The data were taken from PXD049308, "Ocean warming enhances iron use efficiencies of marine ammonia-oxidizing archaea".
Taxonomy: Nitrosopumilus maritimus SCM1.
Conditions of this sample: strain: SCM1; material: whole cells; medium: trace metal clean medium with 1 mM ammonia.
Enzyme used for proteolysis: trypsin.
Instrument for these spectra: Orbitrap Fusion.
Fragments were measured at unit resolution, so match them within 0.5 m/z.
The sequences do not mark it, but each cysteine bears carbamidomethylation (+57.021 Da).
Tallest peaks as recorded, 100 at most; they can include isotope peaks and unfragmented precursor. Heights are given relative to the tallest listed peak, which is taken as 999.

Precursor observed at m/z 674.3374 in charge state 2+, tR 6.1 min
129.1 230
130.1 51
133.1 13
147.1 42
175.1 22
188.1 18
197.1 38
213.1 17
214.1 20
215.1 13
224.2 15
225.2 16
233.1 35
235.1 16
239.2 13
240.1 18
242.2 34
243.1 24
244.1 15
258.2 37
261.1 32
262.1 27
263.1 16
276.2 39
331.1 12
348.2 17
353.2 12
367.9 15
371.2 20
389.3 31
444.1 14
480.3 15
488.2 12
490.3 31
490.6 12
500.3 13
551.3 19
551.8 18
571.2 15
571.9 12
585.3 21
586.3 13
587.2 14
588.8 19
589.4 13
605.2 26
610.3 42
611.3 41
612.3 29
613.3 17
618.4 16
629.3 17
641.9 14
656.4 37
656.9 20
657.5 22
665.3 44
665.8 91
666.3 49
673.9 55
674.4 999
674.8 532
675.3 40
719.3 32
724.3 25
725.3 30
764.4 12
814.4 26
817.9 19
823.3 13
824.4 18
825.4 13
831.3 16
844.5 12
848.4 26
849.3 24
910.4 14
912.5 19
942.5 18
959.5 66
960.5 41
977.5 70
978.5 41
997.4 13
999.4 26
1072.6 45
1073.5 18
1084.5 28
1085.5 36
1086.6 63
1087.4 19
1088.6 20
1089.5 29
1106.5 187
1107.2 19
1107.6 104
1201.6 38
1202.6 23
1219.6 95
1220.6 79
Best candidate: KIEEETNDIEK
Confidence in the match: 0.99
Also possible: none in contention
Mods: none | Formula: C56H94N14O24 | Error: +2.7 ppm | Bonds covered: 10 of 10 | Protein's organism: Nitrosopumilus maritimus | Measured neutral mass: 1346.660 Da | Stretches of unproven order: none
Marked peaks: 147.1 is y1, 276.2 is y2, 389.3 is y3, 618.4 is y5, 719.3 is y6, 848.4 is y7, 977.5 is y8, 1106.5 is y9, 1219.6 is y10, 610.3 is y10^2+, 242.2 is b2, 371.2 is b3, 500.3 is b4, 629.3 is b5, 844.5 is b7, 959.5 is b8, 1072.6 is b9, 1201.6 is b10, 129.1 is y1-18, 258.2 is y2-18, 1088.6 is y9-18, 1089.5 is y9-17, 224.2 is b2-18, 225.2 is b2-17, 353.2 is b3-18, 942.5 is b8-17, 665.8 is prec-18^2+, 978.5 is y8 M+1, 1073.5 is b9 M+1, 1220.6 is y10 M+1